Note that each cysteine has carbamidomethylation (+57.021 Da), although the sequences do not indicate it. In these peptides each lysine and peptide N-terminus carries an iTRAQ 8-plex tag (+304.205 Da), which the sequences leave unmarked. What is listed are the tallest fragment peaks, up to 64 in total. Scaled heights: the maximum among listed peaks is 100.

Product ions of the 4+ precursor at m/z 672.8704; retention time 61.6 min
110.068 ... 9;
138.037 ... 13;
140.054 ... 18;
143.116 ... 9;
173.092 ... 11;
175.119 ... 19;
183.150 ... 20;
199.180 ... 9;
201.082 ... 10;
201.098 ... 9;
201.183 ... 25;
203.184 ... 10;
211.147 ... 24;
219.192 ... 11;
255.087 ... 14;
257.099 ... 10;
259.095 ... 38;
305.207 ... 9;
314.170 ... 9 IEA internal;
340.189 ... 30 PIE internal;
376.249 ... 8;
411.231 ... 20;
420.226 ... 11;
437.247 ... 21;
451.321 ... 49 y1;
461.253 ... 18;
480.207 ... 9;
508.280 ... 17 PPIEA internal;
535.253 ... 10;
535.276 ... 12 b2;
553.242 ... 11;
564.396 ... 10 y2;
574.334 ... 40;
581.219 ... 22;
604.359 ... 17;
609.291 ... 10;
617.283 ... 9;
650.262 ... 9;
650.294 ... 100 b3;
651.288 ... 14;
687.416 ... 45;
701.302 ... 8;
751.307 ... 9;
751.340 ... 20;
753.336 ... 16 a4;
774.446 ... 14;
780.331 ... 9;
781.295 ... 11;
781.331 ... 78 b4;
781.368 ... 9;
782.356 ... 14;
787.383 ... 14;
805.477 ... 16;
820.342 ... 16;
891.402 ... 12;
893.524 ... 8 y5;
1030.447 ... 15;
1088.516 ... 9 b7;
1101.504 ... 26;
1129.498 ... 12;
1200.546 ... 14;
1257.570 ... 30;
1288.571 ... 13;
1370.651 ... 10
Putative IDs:
- DDDMPPIEAILAPLEAELK (0.90)
Formula: C106[13C]14H198N26[15N]2O38S
Theoretical neutral mass: 2687.4553 Da
Error: -1.0 ppm
Bonds covered: 7 of 18
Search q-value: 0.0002
Precursor neutral mass: 2687.452 Da

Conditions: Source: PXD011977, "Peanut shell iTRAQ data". Biological source: Arachis hypogaea. Sample details: run type: fraction series; material: shell; extract: high-pH reversed-phase peptide fraction; itraq channels: mixed treatment conditions. Enzyme used for proteolysis: trypsin. MS used: TripleTOF 5600.